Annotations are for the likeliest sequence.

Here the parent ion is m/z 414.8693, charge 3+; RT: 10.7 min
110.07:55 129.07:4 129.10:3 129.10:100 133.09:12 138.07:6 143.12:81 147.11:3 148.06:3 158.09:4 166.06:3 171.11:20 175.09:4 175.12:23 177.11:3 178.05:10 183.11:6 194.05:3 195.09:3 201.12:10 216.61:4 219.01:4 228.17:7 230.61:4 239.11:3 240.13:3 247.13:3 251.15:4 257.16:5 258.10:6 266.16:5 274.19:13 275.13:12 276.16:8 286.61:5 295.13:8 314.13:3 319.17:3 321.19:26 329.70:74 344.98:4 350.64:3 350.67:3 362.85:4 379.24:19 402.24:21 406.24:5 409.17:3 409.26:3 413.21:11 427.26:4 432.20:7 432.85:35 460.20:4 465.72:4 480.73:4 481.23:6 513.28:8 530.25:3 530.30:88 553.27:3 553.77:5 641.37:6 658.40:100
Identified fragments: [(110.07, "Imm-H"), (138.07, "b2²⁺"), (148.06, "y1"), (230.61, "b4²⁺"), (247.13, "a2"), (275.13, "b2"), (276.16, "y2"), (286.61, "b5-NH3²⁺"), (295.13, "b5²⁺"), (314.13, "b3-H2O"), (319.17, "y5-NH3²⁺"), (350.64, "b6-NH3²⁺"), (413.21, "y3"), (460.20, "b4"), (553.27, "y9²⁺")]
Sequence: HHGQEQLHKE
Est. probability: 0.80
Not ruled out: none in contention

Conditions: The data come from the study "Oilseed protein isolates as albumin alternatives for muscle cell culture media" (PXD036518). Recorded for this sample: organism: Brassica napus; material: rapeseed protein isolate; extract: alkaline extraction, acid precipitation, soluble at pH 7.2, ultrafiltration 3 kDa. Proteolysis was carried out with trypsin. Instrument: Orbitrap Exploris 480; fragmentation: HCD.